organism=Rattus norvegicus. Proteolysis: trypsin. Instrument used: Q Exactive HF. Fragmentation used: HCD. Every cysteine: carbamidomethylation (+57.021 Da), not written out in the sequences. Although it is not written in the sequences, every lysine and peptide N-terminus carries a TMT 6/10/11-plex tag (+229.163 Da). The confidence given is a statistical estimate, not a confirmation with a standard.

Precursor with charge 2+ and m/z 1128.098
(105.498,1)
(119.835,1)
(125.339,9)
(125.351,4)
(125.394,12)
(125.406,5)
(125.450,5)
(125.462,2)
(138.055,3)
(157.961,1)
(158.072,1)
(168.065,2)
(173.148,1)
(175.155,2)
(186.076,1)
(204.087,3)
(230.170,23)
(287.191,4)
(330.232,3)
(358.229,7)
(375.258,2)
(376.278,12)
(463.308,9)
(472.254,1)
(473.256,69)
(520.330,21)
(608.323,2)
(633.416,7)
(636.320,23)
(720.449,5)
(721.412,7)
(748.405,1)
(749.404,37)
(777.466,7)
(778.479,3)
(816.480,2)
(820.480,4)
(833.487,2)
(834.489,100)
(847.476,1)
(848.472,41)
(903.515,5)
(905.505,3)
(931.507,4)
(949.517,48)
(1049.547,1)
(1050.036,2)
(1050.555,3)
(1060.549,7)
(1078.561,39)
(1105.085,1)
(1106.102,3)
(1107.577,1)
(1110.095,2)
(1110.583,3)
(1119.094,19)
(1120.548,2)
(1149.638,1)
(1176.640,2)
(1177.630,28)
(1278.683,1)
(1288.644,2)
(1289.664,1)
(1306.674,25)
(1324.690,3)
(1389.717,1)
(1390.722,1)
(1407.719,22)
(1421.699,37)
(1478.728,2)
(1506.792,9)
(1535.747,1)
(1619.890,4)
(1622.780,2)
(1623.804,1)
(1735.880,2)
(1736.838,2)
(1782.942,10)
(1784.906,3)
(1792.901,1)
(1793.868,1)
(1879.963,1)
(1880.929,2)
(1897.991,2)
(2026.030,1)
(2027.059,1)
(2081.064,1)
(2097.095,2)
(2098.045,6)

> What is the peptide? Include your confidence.
GADYLVTEVEN(deam)GGSLGSK
ID confidence: very high

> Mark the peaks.
376.278 -> y1, 463.308 -> y2, 520.330 -> y3, 633.416 -> y4, 720.449 -> y5, 777.466 -> y6, 834.489 -> y7, 1407.719 -> y12, 1506.792 -> y13, 1619.890 -> y14, 1782.942 -> y15, 287.191 -> b1, 358.229 -> b2, 473.256 -> b3, 636.320 -> b4, 749.404 -> b5, 848.472 -> b6, 949.517 -> b7, 1078.561 -> b8, 1177.630 -> b9, 1306.674 -> b10, 1421.699 -> b11, 1478.728 -> b12, 1535.747 -> b13, 1622.780 -> b14, 1735.880 -> b15, 1792.901 -> b16, 816.480 -> y7-H2O, 1389.717 -> y12-H2O, 1879.963 -> y16-H2O, 1880.929 -> y16-NH3, 931.507 -> b7-H2O, 1060.549 -> b8-H2O, 330.232 -> a2, 608.323 -> a4, 721.412 -> a5, 820.480 -> a6, 1149.638 -> a9, 1278.683 -> a10, 1119.094 -> precursor-H2O 2+, 230.170 -> tag ion, 1390.722 -> y12-H2O iso1

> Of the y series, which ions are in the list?
y1, y2, y3, y4, y5, y6, y7, y12, y13, y14 and y15.

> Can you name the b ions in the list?
b1, b2, b3, b4, b5, b6, b7, b8, b9, b10, b11, b12, b13, b14, b15 and b16.

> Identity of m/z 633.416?
The ion y4 gives the peak at m/z 633.416; it corresponds to the last 4 residues (LGSK), charge 1+.

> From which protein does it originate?
Pyruvate kinase PKM (Pkm, P11980), residues 189 to 206; the same sequence is also encoded elsewhere (other genes: 4).